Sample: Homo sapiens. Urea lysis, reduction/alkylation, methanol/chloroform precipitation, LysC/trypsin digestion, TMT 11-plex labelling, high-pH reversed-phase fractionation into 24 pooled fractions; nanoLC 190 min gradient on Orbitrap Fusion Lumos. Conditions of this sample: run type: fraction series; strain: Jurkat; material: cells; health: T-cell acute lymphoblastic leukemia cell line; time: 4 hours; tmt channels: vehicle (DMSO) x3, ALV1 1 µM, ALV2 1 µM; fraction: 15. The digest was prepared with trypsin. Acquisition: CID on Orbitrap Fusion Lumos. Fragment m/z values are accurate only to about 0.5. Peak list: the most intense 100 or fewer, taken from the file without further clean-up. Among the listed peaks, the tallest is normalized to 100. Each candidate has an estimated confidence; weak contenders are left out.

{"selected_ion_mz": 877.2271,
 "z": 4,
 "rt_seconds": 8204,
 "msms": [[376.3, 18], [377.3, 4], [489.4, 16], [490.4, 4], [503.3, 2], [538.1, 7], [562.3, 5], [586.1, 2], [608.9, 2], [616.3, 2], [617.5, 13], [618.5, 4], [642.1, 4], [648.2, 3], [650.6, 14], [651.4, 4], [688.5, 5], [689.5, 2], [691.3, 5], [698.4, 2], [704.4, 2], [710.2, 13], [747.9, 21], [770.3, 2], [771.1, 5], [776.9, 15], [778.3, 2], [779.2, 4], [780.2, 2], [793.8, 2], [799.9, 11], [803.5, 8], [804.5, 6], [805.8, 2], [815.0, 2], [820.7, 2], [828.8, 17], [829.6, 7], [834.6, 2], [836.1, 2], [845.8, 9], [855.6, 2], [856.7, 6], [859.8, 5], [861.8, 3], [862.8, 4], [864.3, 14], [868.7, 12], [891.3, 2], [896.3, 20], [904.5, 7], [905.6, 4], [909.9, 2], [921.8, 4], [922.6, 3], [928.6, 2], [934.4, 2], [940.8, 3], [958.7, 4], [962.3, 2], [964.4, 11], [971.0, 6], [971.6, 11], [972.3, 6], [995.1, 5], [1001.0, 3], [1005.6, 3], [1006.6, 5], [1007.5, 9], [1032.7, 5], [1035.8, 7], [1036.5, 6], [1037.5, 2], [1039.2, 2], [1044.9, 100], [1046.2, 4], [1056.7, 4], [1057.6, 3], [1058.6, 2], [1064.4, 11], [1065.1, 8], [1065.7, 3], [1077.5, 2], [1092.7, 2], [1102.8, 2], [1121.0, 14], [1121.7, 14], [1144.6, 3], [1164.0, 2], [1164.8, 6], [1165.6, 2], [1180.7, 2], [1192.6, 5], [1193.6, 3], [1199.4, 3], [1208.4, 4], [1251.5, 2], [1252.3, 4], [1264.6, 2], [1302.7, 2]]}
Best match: (+229.16)-VVEC(+57.02)K(+229.16)PQPC(+57.02)VVSVEGLSSSTTDAQLK(+229.16) - confident, 99%
Mods: a TMT 6/10/11-plex tag on the N-terminus, carbamidomethylation on C4, a TMT 6/10/11-plex tag on K5, carbamidomethylation on C9 and a TMT 6/10/11-plex tag on K26; Formula: C142[13C]12H260N35[15N]3O49S2; Calculated mass: 3504.8776 Da; Error: +0.5 ppm; Intensity explained: 23%; Bonds covered: 11 of 25; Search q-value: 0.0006; Protein: RNA-binding protein 33 (RBM33, Q96EV2); Residues whose order the peaks leave open: V1-Q7, P8-V10, V11-G15
Interpreted peaks: 376.3: y1 | 828.8: b10++ | 489.4: y2 | 1121.0: b16++ | 650.6: b7++ | 617.5: y3 | 1064.4: b15++ | 803.5: y5 | 904.5: y6 | 688.5: y4 | 905.6: y6 isotope | 618.5: y3 isotope | 377.3: y1 isotope | 1056.7: b5-H2O | 490.4: y2 isotope | 1005.6: y7 | 689.5: y4 isotope